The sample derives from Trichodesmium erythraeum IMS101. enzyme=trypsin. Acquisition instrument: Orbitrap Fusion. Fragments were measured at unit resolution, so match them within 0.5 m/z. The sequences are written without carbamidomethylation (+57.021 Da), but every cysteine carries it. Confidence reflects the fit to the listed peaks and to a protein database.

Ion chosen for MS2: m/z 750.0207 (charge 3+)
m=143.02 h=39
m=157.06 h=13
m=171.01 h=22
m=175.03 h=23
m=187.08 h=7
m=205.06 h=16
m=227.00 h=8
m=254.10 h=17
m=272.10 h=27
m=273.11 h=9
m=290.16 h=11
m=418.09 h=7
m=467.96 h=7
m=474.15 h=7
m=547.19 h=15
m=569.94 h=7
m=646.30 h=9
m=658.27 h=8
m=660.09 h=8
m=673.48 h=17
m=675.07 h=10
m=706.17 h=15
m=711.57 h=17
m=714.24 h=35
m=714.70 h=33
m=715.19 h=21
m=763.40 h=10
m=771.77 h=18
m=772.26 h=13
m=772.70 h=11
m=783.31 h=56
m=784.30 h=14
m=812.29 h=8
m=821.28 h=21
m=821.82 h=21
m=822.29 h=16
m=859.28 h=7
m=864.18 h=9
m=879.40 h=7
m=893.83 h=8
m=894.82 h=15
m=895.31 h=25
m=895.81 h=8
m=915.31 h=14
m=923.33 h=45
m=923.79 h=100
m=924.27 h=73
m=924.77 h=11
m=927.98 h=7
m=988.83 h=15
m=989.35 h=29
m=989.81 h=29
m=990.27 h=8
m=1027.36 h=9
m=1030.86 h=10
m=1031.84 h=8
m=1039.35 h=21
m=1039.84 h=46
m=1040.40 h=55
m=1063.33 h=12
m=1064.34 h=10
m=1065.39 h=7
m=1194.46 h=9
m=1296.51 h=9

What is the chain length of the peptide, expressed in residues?
Number of residues: 19.

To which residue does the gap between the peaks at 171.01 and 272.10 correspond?
The gap equals 101.09 and corresponds to threonine (T), which has a residue mass of 101.05.

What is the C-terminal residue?
Arginine (R).

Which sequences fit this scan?
GITMGFVDLMREDHVEQDR [99%]

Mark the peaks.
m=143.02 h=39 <a2>
m=157.06 h=13 <y1-H2O>
m=171.01 h=22 <b2>
m=175.03 h=23 <y1>
m=187.08 h=7 <unknown>
m=205.06 h=16 <unknown>
m=227.00 h=8 <unknown>
m=254.10 h=17 <b3-H2O>
m=272.10 h=27 <b3>
m=273.11 h=9 <unknown>
m=290.16 h=11 <y2>
m=418.09 h=7 <y3>
m=467.96 h=7 <b9²⁺>
m=474.15 h=7 <unknown>
m=547.19 h=15 <y4>
m=569.94 h=7 <unknown>
m=646.30 h=9 <y5>
m=658.27 h=8 <y10²⁺>
m=660.09 h=8 <unknown>
m=673.48 h=17 <unknown>
m=675.07 h=10 <unknown>
m=706.17 h=15 <unknown>
m=711.57 h=17 <unknown>
m=714.24 h=35 <y11²⁺>
m=714.70 h=33 <unknown>
m=715.19 h=21 <unknown>
m=763.40 h=10 <unknown>
m=771.77 h=18 <y12²⁺>
m=772.26 h=13 <unknown>
m=772.70 h=11 <unknown>
m=783.31 h=56 <y6>
m=784.30 h=14 <y6 M+1>
m=812.29 h=8 <y13-H2O²⁺>
m=821.28 h=21 <unknown>
m=821.82 h=21 <y13²⁺>
m=822.29 h=16 <unknown>
m=859.28 h=7 <unknown>
m=864.18 h=9 <unknown>
m=879.40 h=7 <unknown>
m=893.83 h=8 <unknown>
m=894.82 h=15 <unknown>
m=895.31 h=25 <y14²⁺>
m=895.81 h=8 <unknown>
m=915.31 h=14 <unknown>
m=923.33 h=45 <unknown>
m=923.79 h=100 <y15²⁺>
m=924.27 h=73 <unknown>
m=924.77 h=11 <unknown>
m=927.98 h=7 <unknown>
m=988.83 h=15 <unknown>
m=989.35 h=29 <y16²⁺>
m=989.81 h=29 <unknown>
m=990.27 h=8 <unknown>
m=1027.36 h=9 <y8>
m=1030.86 h=10 <unknown>
m=1031.84 h=8 <unknown>
m=1039.35 h=21 <unknown>
m=1039.84 h=46 <y17²⁺>
m=1040.40 h=55 <unknown>
m=1063.33 h=12 <unknown>
m=1064.34 h=10 <unknown>
m=1065.39 h=7 <unknown>
m=1194.46 h=9 <unknown>
m=1296.51 h=9 <y10-H2O>